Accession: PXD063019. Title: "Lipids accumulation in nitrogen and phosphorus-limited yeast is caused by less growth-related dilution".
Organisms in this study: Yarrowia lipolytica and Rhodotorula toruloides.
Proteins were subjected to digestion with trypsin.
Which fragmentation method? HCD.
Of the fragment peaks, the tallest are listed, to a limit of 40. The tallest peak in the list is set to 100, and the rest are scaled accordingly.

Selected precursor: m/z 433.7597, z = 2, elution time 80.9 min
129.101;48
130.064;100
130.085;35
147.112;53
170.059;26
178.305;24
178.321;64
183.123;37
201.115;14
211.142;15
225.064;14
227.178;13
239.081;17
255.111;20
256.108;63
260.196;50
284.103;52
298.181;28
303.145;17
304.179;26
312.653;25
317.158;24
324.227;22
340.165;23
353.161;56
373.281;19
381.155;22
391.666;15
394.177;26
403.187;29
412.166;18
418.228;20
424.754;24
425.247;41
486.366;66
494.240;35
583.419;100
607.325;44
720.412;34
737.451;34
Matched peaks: 583.419 is y5; 486.366 is y4; 256.108 is a2; 353.161 is a3; 147.112 is y1; 284.103 is b2; 260.196 is y2; 129.101 is y1-H2O; 607.325 is b5; 425.247 is parent-NH3^2; 494.240 is b4; 130.085 is y1-NH3; 720.412 is b6; 424.754 is parent-H2O^2; 324.227 is internal PLL; 381.155 is b3; 373.281 is y3; 211.142 is internal PL; 227.178 is internal LL
Proposed sequence: D(-18.01)WPLLLK
Probability: 0.90
Calculated monoisotopic mass: 865.5062 Da
Error: -1.5 ppm
Cleavages seen: 5 of 6
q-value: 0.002
Measured neutral mass: 865.505 Da
Order taken from the database: D1-W2